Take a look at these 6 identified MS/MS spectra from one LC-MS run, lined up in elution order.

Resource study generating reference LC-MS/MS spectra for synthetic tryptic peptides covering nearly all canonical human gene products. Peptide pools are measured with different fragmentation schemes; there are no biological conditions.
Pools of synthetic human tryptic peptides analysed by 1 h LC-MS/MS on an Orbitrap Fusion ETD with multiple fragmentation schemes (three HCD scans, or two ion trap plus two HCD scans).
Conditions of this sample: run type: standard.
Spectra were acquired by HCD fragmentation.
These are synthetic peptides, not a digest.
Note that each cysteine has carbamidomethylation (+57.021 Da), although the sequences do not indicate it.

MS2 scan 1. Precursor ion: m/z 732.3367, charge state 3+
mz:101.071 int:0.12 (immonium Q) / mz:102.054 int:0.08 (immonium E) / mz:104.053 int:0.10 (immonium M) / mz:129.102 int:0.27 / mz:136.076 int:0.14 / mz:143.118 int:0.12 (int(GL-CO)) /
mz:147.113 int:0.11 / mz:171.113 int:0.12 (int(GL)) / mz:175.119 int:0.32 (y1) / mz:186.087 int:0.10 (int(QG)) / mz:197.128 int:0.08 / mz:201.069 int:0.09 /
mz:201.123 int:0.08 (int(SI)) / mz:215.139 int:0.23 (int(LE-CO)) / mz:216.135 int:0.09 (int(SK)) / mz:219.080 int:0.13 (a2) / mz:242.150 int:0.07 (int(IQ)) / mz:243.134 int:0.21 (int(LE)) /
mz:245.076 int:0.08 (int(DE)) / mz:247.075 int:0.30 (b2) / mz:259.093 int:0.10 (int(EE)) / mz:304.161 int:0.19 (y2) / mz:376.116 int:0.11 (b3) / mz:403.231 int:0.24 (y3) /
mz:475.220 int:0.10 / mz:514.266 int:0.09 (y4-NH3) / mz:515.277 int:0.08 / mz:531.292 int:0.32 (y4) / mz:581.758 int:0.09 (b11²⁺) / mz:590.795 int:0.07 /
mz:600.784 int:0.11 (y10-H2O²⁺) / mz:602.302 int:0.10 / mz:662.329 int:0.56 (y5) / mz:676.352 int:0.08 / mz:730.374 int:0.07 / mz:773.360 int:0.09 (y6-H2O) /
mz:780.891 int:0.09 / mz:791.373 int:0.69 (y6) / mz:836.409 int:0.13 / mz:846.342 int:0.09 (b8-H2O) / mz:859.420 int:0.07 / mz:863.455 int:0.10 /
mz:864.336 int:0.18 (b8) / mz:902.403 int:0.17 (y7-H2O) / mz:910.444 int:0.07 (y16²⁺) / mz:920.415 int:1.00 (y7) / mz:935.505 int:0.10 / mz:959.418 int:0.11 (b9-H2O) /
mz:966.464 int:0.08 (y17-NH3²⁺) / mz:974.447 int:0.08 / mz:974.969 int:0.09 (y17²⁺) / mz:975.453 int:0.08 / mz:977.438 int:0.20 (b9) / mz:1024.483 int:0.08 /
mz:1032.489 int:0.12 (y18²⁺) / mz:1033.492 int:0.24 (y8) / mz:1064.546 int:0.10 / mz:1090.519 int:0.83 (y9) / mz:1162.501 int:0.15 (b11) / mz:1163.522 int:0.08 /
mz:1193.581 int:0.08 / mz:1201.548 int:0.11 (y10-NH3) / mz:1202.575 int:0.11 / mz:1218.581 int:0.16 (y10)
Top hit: MDESKEGSIQGLEEMQVER (confident)
Elemental formula: C88H147N25O36S2; Error: +0.0 ppm; Neutral mass: 2193.988 Da

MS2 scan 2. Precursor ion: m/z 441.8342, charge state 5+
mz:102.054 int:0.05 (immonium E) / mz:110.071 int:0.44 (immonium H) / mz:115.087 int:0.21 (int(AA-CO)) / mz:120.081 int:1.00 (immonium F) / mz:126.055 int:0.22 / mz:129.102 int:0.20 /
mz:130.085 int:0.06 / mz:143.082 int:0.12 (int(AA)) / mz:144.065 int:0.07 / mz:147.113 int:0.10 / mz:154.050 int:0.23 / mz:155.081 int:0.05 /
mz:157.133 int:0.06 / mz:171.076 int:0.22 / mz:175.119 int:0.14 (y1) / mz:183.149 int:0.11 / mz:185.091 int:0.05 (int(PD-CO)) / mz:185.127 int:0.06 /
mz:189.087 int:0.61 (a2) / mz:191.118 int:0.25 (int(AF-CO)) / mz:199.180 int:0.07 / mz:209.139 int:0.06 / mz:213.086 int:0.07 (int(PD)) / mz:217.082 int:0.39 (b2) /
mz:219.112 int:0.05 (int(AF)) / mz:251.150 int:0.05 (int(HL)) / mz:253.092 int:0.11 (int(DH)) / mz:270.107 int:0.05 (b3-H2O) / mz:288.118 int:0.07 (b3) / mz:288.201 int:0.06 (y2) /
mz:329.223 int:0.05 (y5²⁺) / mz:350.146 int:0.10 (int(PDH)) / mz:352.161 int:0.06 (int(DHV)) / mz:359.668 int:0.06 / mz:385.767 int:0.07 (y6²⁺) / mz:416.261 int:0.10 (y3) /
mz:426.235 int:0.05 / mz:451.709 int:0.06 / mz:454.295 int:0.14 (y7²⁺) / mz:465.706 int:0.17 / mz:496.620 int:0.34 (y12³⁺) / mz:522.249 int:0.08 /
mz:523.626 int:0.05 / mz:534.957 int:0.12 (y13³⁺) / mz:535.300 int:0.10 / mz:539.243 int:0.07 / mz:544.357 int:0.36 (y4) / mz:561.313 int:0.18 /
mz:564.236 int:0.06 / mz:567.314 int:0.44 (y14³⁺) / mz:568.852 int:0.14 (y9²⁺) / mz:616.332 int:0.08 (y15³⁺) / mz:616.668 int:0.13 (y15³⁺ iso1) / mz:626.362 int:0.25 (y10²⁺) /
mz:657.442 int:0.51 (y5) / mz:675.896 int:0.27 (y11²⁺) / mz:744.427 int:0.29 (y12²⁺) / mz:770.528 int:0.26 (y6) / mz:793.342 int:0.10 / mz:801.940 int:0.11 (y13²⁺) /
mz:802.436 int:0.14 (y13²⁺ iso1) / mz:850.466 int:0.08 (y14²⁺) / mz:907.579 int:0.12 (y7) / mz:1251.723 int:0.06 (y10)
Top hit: SEAAFPDHVDTQHLIKQLR (confident)
Elemental formula: C97H153N29O30; Error: +0.4 ppm; Neutral mass: 2204.135 Da

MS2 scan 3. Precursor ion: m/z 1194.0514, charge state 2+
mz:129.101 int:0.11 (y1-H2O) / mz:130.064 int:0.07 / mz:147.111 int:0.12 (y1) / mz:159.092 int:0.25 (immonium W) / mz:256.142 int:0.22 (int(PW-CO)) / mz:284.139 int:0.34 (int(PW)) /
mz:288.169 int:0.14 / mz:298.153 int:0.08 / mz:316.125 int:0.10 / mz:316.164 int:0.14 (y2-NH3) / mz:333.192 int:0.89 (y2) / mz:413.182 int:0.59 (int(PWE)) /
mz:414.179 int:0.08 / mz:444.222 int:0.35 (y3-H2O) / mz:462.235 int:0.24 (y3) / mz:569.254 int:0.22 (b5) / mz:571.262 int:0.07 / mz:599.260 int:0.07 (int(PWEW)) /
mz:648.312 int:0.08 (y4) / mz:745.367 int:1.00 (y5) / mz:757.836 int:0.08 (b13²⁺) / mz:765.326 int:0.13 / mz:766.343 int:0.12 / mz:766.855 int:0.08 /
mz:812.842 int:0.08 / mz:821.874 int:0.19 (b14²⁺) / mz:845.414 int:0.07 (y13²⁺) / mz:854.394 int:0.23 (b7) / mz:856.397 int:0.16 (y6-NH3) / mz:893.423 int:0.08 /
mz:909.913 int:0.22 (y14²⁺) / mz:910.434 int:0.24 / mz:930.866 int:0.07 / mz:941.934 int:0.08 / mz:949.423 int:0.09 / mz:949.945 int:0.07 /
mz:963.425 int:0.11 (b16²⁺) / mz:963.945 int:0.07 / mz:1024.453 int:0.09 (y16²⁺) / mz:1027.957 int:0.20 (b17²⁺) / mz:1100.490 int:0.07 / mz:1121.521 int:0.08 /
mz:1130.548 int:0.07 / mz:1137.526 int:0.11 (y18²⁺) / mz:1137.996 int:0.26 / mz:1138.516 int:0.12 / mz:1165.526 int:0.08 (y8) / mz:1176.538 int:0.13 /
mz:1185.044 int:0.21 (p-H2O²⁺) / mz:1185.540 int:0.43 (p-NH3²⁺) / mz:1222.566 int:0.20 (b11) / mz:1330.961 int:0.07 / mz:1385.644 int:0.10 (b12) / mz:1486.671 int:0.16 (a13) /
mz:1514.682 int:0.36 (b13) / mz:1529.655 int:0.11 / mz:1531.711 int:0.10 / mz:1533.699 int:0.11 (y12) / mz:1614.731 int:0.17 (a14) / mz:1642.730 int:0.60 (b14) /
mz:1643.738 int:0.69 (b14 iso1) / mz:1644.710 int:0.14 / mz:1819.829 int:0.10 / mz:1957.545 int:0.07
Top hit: LPENDERPAAEYEQPWEWK (confident)
Elemental formula: C108H151N27O35; Error: +0.7 ppm; Neutral mass: 2386.088 Da

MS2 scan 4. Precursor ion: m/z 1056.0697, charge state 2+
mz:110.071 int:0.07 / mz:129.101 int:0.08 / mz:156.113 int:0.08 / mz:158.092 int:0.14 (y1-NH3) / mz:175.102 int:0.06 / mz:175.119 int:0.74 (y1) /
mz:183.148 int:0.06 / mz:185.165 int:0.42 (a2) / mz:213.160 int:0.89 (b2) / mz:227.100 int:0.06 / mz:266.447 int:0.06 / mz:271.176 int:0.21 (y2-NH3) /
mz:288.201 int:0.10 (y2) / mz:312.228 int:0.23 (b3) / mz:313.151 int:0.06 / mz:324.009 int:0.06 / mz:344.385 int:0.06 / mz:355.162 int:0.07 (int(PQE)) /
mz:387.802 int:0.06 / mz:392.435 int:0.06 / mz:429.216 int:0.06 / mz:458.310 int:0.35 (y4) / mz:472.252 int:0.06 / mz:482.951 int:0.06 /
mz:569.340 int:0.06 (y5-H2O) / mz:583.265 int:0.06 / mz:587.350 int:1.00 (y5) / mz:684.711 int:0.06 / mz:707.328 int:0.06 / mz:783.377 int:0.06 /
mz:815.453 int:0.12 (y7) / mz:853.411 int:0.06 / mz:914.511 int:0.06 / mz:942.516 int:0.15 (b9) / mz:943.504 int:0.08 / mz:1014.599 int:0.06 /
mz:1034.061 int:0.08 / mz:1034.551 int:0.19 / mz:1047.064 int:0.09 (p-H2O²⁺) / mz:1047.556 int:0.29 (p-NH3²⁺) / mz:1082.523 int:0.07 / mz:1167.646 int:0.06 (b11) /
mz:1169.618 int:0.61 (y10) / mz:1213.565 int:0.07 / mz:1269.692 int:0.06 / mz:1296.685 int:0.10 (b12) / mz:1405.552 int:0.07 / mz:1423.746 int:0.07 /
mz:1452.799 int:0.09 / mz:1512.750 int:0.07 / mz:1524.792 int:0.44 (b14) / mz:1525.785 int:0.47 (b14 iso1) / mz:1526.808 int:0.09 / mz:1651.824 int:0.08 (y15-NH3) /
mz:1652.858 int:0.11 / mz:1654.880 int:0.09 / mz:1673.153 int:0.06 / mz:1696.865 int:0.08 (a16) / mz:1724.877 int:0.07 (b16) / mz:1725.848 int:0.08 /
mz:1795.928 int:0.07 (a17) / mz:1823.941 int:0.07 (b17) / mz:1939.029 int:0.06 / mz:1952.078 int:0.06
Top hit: VLVMGATNRPQELDEAVLR (confident)
Elemental formula: C90H155N27O29S; Error: +2.1 ppm; Neutral mass: 2110.125 Da

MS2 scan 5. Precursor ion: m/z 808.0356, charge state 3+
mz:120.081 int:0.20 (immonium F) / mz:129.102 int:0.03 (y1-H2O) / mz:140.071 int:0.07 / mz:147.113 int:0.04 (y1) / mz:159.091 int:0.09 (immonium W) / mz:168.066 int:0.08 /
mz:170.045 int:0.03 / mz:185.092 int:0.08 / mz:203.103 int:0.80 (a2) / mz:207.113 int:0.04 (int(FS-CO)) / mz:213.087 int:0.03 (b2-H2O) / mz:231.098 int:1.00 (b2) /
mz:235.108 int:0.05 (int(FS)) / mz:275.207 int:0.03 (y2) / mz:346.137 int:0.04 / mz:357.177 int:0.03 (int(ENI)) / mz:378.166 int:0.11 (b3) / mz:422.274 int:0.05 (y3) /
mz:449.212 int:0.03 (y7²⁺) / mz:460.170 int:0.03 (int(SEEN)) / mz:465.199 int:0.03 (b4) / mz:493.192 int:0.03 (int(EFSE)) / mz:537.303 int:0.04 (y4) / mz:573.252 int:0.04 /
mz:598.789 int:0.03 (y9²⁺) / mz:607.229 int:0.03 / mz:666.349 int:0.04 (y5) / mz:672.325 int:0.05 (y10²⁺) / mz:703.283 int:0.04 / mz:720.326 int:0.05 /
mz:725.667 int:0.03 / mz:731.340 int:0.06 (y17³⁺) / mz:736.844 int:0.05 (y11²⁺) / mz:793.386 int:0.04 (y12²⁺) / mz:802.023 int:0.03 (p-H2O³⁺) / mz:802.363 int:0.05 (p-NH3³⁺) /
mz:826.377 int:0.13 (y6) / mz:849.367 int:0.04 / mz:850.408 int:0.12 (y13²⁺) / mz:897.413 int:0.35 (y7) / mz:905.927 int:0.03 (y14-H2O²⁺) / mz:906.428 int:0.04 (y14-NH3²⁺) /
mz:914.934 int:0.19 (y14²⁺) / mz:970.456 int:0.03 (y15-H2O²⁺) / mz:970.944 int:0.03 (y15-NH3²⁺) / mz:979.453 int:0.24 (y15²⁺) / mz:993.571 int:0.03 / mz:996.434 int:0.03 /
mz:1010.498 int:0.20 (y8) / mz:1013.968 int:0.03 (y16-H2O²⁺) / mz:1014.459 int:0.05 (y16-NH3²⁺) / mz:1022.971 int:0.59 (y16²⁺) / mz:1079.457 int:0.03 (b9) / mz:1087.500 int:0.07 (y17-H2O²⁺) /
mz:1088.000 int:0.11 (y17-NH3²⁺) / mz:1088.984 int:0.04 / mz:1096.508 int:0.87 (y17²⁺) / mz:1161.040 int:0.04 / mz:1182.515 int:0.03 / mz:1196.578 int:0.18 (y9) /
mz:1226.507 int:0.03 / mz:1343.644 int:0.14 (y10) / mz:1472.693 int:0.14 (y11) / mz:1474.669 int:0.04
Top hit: TEFSEENIEFWIACEDFKK (confident)
Elemental formula: C110H156N24O36S; Error: +0.6 ppm; Neutral mass: 2421.085 Da

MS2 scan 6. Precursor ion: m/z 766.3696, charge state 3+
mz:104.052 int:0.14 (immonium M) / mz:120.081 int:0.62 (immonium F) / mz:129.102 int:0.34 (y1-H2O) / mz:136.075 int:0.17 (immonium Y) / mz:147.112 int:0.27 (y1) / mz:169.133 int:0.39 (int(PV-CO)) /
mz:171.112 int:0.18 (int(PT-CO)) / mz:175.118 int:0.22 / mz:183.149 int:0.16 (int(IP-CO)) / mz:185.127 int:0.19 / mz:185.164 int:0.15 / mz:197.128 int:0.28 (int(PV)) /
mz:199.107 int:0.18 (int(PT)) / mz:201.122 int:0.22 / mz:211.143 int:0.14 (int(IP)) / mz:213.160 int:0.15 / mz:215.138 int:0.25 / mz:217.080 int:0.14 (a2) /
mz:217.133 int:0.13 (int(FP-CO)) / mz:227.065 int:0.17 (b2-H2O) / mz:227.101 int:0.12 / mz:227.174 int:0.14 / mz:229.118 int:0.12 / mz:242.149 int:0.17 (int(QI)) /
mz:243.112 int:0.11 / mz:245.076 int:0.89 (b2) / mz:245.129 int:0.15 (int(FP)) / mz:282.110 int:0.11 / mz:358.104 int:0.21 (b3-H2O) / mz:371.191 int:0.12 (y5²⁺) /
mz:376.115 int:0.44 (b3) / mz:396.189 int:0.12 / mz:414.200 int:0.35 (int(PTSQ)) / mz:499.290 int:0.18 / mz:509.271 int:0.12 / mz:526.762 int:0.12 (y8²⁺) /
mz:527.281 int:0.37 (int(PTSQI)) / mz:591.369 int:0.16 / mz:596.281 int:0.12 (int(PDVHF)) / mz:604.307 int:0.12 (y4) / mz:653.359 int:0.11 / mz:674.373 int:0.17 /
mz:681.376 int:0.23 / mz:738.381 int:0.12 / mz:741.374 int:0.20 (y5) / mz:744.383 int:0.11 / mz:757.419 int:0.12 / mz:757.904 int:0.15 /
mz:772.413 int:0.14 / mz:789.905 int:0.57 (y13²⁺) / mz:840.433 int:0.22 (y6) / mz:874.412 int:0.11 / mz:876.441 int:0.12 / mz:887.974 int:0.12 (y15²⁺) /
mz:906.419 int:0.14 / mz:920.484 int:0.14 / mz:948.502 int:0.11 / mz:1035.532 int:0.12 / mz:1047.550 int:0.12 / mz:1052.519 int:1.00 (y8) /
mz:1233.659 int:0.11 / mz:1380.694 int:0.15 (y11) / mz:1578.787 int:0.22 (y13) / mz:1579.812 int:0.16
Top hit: EDMFPVPTSQIPDVHFFYK (confident)
Elemental formula: C109H153N23O30S; Error: -0.2 ppm; Neutral mass: 2296.087 Da